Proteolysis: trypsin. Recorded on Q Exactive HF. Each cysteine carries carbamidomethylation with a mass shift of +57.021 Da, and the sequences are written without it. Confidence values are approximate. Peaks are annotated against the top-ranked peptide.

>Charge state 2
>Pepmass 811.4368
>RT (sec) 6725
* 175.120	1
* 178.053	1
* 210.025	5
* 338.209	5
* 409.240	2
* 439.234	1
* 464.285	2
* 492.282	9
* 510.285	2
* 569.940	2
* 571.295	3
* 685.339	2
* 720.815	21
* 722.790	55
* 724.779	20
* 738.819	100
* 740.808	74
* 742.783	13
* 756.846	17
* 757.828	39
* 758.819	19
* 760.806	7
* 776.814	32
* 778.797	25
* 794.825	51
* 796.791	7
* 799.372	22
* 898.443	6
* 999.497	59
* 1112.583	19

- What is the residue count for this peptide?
  The peptide is 15 residues long.

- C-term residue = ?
  Arginine, i.e. R.

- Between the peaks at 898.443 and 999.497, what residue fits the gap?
  The match is threonine (T): gap 101.054, residue mass 101.048.

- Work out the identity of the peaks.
  175.120 y1+; 338.209 b3+; 409.240 b4+; 492.282 b5-H2O+; 510.285 b5+; 571.295 y5+; 685.339 y6+; 799.372 y7+; 898.443 y8+; 999.497 y9+; 1112.583 y10+

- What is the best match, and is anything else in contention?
  [-17.0265]-QLLATITVNNPNGQR
Conf.: 99%

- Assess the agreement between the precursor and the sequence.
  By calculation the m/z is 811.4365, which means an error of +0.4 ppm.